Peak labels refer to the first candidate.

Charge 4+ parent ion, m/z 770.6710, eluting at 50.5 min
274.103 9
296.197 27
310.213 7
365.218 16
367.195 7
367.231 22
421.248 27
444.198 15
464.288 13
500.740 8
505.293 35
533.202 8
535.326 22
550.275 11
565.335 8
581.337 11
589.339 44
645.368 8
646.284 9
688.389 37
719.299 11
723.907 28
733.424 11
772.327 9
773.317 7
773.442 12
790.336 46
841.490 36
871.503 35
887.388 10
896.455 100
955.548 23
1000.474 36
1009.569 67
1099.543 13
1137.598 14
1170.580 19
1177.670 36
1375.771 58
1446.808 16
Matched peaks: 1375.771 [y13], 790.336 [b8], 589.339 [y11²⁺], 688.389 [y13²⁺], 841.490 [y7], 1000.474 [b10], 1177.670 [y11], 505.293 [y9²⁺], 871.503 [y17²⁺], 723.907 [y14²⁺], 421.248 [y7²⁺], 296.197 [int. PVV], 955.548 [y19²⁺], 367.231 [int. APVV], 535.326 [int. PAPVVA], 1170.580 [b12], 1446.808 [y14], 365.218 [int. PAPV], 1099.543 [b11], 464.288 [int. PAPVV], 773.442 [y15²⁺], 719.299 [b7], 581.337 [y17³⁺], 887.388 [b9], 772.327 [b8-H2O], 645.368 [y5], 565.335 [int. PVVAPT], 773.317 [b8-NH3], 310.213 [int. PIV], 367.195 [int. APTP]
Peptide candidates:
* FGQDEAAAPIVAPAPVVAPTPAPAPVVENKR: 0.90
Chemical formula: C140H223N37O41 | Error: +1.5 ppm | Explained intensity: 73% | Bond coverage: 14 of 30 | Protein match: Outer membrane protein A (ompA, A0A6L9JDQ2) | Taxon: Photorhabdus laumondii | Observed mass: 3078.655 Da
Probable co-eluting peptide: GDTMQIPSMYSALK/2 at m/z 771.37, with 274.103 [b3], 533.202 [b5], 646.284 [b6], 896.455 [y8], 1137.598 [y10]

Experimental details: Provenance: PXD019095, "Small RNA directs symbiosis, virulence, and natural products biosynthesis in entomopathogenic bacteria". Species: Photorhabdus laumondii. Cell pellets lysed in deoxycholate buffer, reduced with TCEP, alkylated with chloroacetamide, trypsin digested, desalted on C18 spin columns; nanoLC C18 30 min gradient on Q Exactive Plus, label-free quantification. Digestion enzyme: trypsin.